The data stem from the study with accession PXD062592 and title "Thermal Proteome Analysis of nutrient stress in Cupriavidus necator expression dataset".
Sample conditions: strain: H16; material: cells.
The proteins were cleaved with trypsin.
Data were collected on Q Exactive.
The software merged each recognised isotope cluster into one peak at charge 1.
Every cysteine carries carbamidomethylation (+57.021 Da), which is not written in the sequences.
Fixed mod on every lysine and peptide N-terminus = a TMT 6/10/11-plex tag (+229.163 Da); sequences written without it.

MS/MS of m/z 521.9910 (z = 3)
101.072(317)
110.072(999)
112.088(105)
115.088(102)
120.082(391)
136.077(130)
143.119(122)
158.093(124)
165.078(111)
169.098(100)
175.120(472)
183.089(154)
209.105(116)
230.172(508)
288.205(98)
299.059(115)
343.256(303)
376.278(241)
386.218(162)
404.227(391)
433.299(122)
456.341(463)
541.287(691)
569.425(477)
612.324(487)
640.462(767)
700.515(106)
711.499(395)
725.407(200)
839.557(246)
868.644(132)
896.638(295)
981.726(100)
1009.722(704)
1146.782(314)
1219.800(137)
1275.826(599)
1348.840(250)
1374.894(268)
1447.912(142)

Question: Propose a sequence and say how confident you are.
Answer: LIIAAQLAHGTAR
Conf.: 99%

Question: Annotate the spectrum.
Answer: immonium Q = 101.072 | immonium H = 110.072 | immonium R-17 = 112.088 | y1-17 = 158.093 | y1 = 175.120 | int(AH) = 209.105 | tag ion = 230.172 | b1 = 343.256 | y4-18 = 386.218 | y4 = 404.227 | b2 = 456.341 | y5 = 541.287 | b3 = 569.425 | y6 = 612.324 | b4 = 640.462 | b5 = 711.499 | y7 = 725.407 | b6 = 839.557